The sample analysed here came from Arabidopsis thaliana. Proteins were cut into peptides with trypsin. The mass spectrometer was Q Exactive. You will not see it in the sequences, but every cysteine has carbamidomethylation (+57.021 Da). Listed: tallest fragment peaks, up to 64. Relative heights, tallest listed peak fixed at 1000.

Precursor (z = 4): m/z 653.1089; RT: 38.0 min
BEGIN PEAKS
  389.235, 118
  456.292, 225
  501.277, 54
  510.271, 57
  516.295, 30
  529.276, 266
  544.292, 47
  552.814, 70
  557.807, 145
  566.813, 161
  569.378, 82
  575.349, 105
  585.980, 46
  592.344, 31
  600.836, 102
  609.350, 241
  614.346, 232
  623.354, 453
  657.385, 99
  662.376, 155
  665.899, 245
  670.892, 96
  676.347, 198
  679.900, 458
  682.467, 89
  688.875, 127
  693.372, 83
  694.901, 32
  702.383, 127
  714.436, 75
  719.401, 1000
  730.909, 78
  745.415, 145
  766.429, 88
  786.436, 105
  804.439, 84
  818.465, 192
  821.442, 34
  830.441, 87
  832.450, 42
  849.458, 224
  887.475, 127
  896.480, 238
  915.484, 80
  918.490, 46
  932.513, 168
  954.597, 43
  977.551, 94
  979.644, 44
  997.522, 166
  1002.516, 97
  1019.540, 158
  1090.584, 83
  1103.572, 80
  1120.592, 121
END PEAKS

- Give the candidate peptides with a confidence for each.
  GRTVDFKNTLLIMTSNVGSSVIEK [almost certain]

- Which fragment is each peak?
  719.401 y7, 679.900 b12++, 623.354 b11++, 529.276 b5, 896.480 b16++, 614.346 b11-H2O++, 676.347 b6, 818.465 y8, 932.513 y9, 566.813 b10++, 1019.540 b9, 662.376 y6, 557.807 b10-H2O++, 745.415 b13++, 702.383 y7-NH3, 887.475 b16-H2O++, 1120.592 y11, 575.349 y5, 786.436 b7-H2O, 1002.516 b9-NH3, 670.892 b12-H2O++, 830.441 b15-H2O++, 804.439 b7, 915.484 y9-NH3, 1103.572 y11-NH3, 510.271 b9++, 501.277 y10-H2O++, 918.490 b8